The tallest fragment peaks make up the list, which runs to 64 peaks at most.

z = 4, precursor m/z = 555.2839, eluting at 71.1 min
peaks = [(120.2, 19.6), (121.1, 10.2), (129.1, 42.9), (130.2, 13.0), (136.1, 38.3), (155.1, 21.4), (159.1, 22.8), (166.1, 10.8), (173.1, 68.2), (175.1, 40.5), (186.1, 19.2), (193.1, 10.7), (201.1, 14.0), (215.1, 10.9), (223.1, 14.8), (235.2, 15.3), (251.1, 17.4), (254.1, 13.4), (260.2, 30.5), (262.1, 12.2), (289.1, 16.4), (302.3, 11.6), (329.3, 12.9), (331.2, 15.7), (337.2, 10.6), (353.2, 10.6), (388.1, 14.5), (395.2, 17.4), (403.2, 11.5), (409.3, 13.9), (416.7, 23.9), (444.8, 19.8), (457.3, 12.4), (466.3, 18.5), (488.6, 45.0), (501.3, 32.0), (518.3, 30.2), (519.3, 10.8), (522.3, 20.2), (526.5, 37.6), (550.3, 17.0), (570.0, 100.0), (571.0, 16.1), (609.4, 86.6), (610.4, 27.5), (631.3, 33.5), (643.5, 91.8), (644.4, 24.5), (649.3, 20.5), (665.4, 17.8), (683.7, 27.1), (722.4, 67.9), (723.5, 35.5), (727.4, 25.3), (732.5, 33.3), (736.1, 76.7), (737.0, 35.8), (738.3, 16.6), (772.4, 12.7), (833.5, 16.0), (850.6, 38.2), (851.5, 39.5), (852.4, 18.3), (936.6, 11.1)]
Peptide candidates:
1) EYKDIVGQFSYVVETERR: 0.99
Modified residues: none; Bonds covered: 8 of 17; Source protein: DUF2469 family protein (MSMEI_2382, I7FBG0); Location: 20-37; Organism: Mycolicibacterium smegmatis; Residues whose order the peaks leave open: E1-I5, G7-Q8, V12-E16
Fragment assignments: 175.1 is y1, 331.2 is y2, 166.1 is y2²⁺, 444.8 is y7²⁺, 526.5 is y8²⁺, 570.0 is y9²⁺, 643.5 is y10²⁺, 736.1 is y12²⁺, 649.3 is b5, 772.4 is y6-NH3, 631.3 is b5-H2O, 403.2 is b3-H2O or b7²⁺, 518.3 is b4-H2O or y13-H2O³⁺, 120.2 is Imm-F, 136.1 is Imm-Y

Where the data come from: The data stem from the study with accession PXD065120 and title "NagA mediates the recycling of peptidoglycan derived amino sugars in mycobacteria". Species of origin: Mycolicibacterium smegmatis. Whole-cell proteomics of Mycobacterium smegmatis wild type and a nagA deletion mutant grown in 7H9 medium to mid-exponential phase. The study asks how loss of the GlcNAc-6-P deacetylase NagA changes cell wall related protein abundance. The sample: material: whole cells; medium: Middlebrook 7H9; time: mid-exponential phase (OD600 0.8); genotype: wild type. Proteolytic enzyme: trypsin. MS used: Orbitrap Fusion. Fragment tolerance: 0.5 m/z.